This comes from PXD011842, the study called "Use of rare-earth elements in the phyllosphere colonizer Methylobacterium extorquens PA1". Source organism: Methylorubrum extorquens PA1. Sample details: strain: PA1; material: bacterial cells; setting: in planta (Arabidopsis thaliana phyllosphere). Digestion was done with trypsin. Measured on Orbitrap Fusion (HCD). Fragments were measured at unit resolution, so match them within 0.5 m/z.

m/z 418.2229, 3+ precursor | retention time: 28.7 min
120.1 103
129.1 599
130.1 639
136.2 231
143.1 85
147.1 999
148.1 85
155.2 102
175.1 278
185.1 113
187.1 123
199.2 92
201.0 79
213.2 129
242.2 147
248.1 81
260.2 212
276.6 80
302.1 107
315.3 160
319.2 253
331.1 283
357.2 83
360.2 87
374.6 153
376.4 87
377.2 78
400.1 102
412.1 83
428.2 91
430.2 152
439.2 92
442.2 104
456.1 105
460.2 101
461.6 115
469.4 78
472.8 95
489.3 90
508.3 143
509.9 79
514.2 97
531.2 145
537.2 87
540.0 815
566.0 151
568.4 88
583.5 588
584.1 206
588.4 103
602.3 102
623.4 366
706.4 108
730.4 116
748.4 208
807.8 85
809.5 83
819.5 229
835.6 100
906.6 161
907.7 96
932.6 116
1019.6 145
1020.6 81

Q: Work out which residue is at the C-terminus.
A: K = lysine.

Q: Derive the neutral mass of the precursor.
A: Using (m/z − 1.00728) × 3, the mass is 1251.647 Da.

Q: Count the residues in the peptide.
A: Length: 11 residues.

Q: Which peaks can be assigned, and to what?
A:
- y1+ +K, 147.1
- y2+ +L, 260.2
- y3+ +A, 331.1
- y4+ +E, 460.2
- y5+ +Y, 623.4
- y7+ +GE, 809.5
- y9++ +LR, 540.0
- y10++ +S, 583.5
- b2+ +SS, 175.1
- y1-H2O+, 129.1
- y4-H2O+, 442.2
- y2-H2O+ or b5-H2O++, 242.2
- imm. Y, 136.2

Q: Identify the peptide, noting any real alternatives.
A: SSLRGEYEALK [high]

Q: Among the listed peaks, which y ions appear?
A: y1, y2, y3, y4, y5, y7, y9 and y10.

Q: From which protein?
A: Aminotransferase class I/II-fold pyridoxal phosphate-dependent enzyme (KEC54_03685, A0AAX3WJD6), residues 17 to 27; number of other genes with the same peptide: 2.

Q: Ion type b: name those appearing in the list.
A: b2.

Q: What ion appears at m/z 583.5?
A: The signal at m/z 583.5 corresponds to y10++, namely the last 10 residues (SLRGEYEALK), charge 2+.